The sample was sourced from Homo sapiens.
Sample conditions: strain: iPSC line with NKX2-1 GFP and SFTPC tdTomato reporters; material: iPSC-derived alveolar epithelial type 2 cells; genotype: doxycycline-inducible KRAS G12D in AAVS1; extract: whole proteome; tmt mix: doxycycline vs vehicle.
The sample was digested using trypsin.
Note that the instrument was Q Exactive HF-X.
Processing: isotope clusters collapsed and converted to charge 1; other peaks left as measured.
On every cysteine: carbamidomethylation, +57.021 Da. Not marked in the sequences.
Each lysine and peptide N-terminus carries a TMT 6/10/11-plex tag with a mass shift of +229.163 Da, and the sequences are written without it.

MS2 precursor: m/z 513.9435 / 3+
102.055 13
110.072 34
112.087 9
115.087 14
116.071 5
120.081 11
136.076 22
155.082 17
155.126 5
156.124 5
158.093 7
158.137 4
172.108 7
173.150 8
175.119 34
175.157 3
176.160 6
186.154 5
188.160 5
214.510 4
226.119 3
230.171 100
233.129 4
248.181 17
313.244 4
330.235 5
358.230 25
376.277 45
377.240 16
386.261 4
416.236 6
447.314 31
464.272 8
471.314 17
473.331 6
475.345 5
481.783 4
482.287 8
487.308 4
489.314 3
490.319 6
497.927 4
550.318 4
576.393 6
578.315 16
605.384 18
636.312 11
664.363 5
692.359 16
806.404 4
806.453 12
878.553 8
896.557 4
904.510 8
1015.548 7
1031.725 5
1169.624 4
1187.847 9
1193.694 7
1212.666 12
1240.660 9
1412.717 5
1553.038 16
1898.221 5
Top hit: FSNNNESAAK
Estimated probability: 0.99
PTMs: only the fixed ones
Monoisotopic mass: 1538.8095 Da
Precursor mass error: -0.5 ppm
Share of listed intensity explained: 39%
Cleavages seen: 8 of 9
Protein match: Dynein axonemal light chain 4 (DNAL4, O96015)
Precursor neutral mass: 1538.809 Da
Residues the ladder does not order: S7-A8
Matched peaks:
102.055 → imm. E
120.081 → imm. F
230.171 → tag ion
376.277 → y1+
377.240 → b1+
447.314 → y2+
464.272 → b2+
550.318 → a3+
578.315 → b3+
605.384 → y4+
664.363 → a4+
692.359 → b4+
806.404 → b5+